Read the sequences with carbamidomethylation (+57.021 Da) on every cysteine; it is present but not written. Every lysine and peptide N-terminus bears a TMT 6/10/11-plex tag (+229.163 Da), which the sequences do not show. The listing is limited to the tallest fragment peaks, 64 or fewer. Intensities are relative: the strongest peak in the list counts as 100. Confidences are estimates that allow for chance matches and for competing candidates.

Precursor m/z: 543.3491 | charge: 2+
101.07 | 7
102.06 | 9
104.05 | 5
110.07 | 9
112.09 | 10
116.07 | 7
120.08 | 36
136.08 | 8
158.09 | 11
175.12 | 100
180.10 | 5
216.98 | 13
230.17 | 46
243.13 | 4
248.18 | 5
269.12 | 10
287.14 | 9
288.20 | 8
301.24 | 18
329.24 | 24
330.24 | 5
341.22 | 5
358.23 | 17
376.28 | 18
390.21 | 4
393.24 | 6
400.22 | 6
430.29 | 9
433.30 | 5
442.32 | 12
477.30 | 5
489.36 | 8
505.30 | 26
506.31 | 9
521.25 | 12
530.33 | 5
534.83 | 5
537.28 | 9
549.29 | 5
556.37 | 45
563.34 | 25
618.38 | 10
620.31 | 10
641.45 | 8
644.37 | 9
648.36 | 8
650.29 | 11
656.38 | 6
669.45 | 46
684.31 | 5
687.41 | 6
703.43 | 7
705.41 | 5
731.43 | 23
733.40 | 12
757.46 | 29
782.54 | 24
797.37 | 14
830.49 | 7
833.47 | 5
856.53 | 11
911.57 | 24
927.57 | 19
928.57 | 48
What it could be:
1) VLNILER [probable, 95%]
Formula: C46[13C]4H89N12[15N]O13
Calculated monoisotopic mass: 1084.6807 Da
Observed mass: 1084.684 Da
Fragment ions: 175.12 -> y1; 530.33 -> y4; 644.37 -> y5; 757.46 -> y6; 329.24 -> b1; 442.32 -> b2; 556.37 -> b3; 669.45 -> b4; 782.54 -> b5; 911.57 -> b6; 158.09 -> y1-17; 287.14 -> y2-17; 400.22 -> y3-17; 301.24 -> a1; 641.45 -> a4; 534.83 -> p-17^2; 341.22 -> int(LNI); 102.06 -> Imm-E; 112.09 -> Imm-R-17; 230.17 -> tag ion

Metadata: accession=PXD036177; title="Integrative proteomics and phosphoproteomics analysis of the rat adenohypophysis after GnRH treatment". Organism: Rattus norvegicus. Experimental condition: material: adenohypophysis; multiplexed conditions: negative control and GnRH (gonadorelin) treated. The enzyme used for digestion was trypsin. Instrument used: Q Exactive HF. Fragmentation used: HCD.